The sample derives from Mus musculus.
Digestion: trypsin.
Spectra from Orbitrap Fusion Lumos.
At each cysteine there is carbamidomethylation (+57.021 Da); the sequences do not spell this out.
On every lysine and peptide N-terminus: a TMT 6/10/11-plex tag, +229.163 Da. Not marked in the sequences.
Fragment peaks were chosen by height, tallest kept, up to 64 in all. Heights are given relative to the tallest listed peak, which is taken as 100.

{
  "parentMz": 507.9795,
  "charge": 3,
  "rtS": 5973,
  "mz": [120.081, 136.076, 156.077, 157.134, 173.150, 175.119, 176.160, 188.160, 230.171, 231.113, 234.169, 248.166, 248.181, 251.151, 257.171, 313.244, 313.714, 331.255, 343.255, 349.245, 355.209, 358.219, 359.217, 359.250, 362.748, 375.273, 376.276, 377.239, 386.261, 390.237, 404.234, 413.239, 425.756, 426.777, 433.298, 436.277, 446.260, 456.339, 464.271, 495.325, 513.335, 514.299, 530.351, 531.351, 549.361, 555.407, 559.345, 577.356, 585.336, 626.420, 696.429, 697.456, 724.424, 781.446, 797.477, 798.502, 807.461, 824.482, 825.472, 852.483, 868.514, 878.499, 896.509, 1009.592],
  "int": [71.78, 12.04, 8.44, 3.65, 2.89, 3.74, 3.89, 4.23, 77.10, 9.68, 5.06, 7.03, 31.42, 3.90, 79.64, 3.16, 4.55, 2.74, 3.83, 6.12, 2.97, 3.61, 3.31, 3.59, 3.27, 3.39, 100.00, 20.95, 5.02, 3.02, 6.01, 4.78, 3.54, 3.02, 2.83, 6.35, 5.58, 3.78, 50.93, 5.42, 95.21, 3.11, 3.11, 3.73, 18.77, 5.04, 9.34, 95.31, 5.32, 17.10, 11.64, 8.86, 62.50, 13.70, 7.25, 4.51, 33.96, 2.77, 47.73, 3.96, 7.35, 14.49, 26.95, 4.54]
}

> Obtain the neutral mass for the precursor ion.
First m/z − 1.00728, then × 3: 1520.917 Da.

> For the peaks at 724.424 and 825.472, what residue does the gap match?
Gap of 101.048 observed, consistent with residue mass 101.048 for threonine (T).

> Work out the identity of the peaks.
376.276 y1
513.335 y2
257.171 y2++
626.420 y3
313.714 y3++
697.456 y4
798.502 y5
377.239 b1
464.271 b2
577.356 b3
724.424 b4
825.472 b5
896.509 b6
1009.592 b7
359.250 y1-NH3
495.325 y2-H2O
446.260 b2-H2O
559.345 b3-H2O
807.461 b5-H2O
878.499 b6-H2O
349.245 a1
436.277 a2
549.361 a3
696.429 a4
797.477 a5
868.514 a6
251.151 int. IH
120.081 immonium F
230.171 whole tag

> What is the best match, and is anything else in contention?
FSLFTAIHK
Conf.: confident, 99%
Other contenders: -

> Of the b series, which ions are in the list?
b1, b2, b3, b4, b5, b6 and b7.

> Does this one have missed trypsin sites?
None present.